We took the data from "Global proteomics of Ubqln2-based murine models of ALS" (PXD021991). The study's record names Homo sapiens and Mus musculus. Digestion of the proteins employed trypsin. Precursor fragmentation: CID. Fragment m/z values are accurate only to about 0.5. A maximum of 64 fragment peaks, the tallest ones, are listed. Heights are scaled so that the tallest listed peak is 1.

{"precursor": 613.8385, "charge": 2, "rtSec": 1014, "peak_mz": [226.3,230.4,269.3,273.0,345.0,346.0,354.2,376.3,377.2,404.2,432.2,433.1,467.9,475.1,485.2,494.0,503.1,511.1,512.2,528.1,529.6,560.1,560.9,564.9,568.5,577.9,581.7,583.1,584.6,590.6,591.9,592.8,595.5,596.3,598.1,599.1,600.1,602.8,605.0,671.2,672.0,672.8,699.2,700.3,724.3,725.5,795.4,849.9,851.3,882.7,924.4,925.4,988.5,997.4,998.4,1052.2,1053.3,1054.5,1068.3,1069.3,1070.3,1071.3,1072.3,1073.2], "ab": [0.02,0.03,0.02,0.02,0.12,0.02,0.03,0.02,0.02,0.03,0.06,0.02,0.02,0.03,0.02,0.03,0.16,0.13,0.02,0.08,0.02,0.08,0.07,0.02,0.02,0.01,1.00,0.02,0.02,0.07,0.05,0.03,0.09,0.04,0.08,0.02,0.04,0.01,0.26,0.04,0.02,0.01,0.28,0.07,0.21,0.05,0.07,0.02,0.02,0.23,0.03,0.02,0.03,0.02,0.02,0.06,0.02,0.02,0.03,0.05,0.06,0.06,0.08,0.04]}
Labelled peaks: {"b1": 345.0, "a2": 404.2, "b2": 432.2, "b2 13C": 433.1, "a3": 475.1, "b3": 503.1, "y4-NH3": 511.1, "y4-NH3 13C": 512.2, "y4": 528.1, "b4": 600.1, "precursor-H2O++": 605.0, "b5": 699.2, "b5 13C": 700.3, "y6": 724.3, "y6 13C": 725.5, "y7": 795.4, "b7": 924.4, "b7 13C": 925.4}
Proposed sequence: [TMT6plex]-DSAPVPQQR, probability 99%
Modified residues: a TMT 6/10/11-plex tag on the N-terminus
Formula: C49[13C]4H88N15[15N]O17
Error: +0.5 ppm
Intensity explained: 38%
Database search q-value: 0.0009
Neutral mass: 1225.662 Da